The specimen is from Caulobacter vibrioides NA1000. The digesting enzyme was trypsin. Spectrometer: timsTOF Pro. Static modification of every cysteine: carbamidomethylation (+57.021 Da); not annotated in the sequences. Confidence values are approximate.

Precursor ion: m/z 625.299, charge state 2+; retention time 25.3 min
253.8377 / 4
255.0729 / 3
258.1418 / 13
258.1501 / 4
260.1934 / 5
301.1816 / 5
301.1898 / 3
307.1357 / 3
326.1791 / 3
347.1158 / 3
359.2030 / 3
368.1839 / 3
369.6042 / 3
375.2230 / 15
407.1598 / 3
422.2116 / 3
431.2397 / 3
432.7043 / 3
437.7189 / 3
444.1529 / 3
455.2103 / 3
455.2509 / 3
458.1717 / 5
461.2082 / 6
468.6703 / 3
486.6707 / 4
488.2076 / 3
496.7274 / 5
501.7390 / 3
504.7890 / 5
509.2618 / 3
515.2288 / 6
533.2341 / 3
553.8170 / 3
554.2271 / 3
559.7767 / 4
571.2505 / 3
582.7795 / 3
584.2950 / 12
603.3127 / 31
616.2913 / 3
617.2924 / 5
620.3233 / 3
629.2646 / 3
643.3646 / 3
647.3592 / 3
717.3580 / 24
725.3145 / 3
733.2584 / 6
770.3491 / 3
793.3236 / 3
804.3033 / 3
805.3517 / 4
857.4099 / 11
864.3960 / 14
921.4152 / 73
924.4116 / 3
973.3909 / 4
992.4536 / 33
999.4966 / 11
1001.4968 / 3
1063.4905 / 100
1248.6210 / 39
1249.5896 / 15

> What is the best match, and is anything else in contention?
SVAAGM(ox)NPMDLK, probability 99%

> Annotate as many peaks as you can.
y10+ at 1063.4905; y8+ at 921.4152; y9+ at 992.4536; y5+ at 603.3127; y6+ at 717.3580; y3+ at 375.2230; p+ at 1249.5896; y7+ at 864.3960; b3+ at 258.1418; y10-CH4SO+ at 999.4966; b6-H2O+ at 515.2288; y8++ at 461.2082; y2+ at 260.1934; NPMD internal at 458.1717; y9++ at 496.7274; b10-NH3+ at 973.3909; b7-H2O+ at 629.2646; p-H2O++ at 616.2913; y7++ at 432.7043; y9-NH3++ at 488.2076; b6+ at 533.2341